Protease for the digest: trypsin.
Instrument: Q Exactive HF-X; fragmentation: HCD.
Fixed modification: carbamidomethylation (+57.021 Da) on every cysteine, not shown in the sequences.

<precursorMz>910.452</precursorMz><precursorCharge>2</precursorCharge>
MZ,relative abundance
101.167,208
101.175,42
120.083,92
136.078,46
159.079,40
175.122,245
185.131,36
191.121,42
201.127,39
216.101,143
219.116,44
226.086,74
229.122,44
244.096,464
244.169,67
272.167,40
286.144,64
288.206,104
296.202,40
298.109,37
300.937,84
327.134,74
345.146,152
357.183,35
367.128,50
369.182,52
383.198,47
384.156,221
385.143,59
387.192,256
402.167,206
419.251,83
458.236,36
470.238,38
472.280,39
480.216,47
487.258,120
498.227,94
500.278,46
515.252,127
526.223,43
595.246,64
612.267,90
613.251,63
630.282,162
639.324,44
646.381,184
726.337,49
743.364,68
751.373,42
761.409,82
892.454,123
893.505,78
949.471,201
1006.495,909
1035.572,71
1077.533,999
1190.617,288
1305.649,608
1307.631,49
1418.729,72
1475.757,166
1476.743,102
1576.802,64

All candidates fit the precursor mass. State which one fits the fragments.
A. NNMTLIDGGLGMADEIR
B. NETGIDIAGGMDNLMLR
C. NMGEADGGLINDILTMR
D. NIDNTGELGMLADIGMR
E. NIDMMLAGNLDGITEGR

B: NETGIDIAGGMDNLMLR.

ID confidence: 99%
Peak identities: 159.08: internal TG, 175.12: y1, 185.13: internal IA, 201.13: internal ID-CO, 216.10: a2, 226.09: b2-H2O, 229.12: internal ID, 244.10: b2, 286.14: internal GID, 288.21: y2, 327.13: b3-H2O, 345.15: b3, 357.18: internal DIAG, 384.16: b4-H2O, 385.14: b4-NH3, 387.19: internal TGID, 402.17: b4, 419.25: y3, 487.26: a5, 498.23: b5-NH3, 515.25: b5, 612.27: b6-H2O, 613.25: b6-NH3, 630.28: b6, 646.38: y5, 726.34: b7-NH3, 743.36: b7, 761.41: y6, 892.45: y7, 949.47: y8, 1006.50: y9, 1077.53: y10, 1190.62: y11, 1305.65: y12, 1418.73: y13, 1475.76: y14, 1576.80: y15